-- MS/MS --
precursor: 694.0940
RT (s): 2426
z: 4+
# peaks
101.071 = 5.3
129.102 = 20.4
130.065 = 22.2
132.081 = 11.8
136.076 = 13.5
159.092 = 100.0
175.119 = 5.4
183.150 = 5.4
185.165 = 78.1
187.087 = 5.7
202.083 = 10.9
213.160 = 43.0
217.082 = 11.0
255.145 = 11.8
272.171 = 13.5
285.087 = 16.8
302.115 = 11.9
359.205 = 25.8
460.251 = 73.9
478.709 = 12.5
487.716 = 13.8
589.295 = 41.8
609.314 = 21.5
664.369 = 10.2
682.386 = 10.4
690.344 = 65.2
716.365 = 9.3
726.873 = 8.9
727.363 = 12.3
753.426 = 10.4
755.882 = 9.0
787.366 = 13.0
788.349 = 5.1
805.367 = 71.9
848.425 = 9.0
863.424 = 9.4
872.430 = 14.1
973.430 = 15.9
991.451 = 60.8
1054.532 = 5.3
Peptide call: VLSNSGWGQTPIKQNTAWDTETSPR - 90%
Modified residues: none | Theoretical neutral mass: 2772.3467 Da | Error: +0.1 ppm | Share of listed intensity explained: 76% | Backbone bonds with an ion: 10 of 24 | Protein: Trinucleotide repeat-containing gene 6A protein (TNRC6A, Q8NDV7) | Location: 717-741 | Organism: Homo sapiens | Stretches of unproven order: V1-L2, S3-T10, P11-A17
Fragment ions:
mz,ion
101.071,imm Q
159.092,imm W
175.119,y(1)
185.165,a(2)
202.083,internal SN
213.160,b(2)
217.082,internal DT
255.145,y(2)-NH3
272.171,y(2)
302.115,internal WD
359.205,y(3)
460.251,y(4)
487.716,y(8)-NH3 2+
589.295,y(5)
682.386,internal PIKQNT
690.344,y(6)
788.349,y(7)-NH3
805.367,y(7)
863.424,y(15)-H2O 2+
872.430,y(15) 2+
973.430,y(8)-H2O
991.451,y(8)

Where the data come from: The material is from Homo sapiens. Recorded for this sample: strain: HEK293T; medium: DMEM with 10% fetal calf serum and 2 mM glutamine; method: Q Exactive, HCD, label-free. Proteolysis: trypsin. Fragmentation | HCD.